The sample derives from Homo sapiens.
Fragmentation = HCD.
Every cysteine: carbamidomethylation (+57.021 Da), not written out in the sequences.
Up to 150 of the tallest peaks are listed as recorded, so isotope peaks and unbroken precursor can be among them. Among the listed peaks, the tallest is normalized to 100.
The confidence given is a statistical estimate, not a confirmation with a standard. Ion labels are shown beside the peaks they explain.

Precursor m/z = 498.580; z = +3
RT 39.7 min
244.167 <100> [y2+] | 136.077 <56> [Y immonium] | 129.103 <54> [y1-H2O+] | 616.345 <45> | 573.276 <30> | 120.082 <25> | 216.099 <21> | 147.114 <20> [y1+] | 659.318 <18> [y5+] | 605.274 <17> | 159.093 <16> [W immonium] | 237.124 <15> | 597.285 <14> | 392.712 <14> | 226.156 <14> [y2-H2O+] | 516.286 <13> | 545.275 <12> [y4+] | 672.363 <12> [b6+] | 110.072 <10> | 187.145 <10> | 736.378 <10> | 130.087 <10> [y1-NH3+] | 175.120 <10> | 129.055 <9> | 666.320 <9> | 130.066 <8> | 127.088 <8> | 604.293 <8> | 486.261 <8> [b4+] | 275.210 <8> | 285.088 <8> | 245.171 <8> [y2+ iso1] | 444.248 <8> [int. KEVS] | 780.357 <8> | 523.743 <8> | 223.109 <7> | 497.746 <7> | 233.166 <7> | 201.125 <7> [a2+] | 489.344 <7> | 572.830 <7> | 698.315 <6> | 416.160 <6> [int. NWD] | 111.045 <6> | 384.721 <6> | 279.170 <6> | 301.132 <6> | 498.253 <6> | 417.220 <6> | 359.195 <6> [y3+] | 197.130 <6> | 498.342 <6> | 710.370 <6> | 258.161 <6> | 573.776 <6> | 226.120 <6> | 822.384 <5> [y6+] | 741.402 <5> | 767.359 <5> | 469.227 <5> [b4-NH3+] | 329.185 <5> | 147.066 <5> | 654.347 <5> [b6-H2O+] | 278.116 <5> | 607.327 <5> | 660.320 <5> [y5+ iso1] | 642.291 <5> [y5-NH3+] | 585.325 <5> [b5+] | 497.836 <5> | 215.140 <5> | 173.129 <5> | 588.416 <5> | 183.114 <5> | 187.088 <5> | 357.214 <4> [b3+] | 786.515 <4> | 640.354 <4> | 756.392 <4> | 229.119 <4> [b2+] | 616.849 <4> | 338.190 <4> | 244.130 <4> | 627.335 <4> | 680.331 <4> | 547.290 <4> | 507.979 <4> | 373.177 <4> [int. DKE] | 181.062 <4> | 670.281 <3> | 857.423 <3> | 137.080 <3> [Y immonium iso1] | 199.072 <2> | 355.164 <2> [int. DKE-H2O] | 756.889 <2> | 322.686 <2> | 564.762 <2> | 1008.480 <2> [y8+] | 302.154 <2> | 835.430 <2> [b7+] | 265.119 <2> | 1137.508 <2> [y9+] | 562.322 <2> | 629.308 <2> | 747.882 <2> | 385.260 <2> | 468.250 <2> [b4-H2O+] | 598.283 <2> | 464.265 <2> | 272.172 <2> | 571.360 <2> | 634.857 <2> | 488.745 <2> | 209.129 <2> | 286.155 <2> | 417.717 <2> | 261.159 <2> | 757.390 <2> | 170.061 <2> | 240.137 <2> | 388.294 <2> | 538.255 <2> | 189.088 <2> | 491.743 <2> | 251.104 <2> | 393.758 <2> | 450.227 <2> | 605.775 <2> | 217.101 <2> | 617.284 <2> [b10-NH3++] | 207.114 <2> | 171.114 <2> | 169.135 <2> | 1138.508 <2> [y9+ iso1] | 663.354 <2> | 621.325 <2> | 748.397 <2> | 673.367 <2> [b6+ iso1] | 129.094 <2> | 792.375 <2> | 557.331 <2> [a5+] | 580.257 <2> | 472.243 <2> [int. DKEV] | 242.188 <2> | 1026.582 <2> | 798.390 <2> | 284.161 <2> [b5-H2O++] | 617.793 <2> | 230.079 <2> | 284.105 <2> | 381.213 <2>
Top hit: LDKEVSYNWDPK
Est. probability: 0.90
PTMs: none
Formula: C68H100N16O22
Monoisotopic mass: 1492.7198 Da
Bonds covered: 10 of 11
Source protein: Insulin receptor substrate 4 (IRS4, O14654)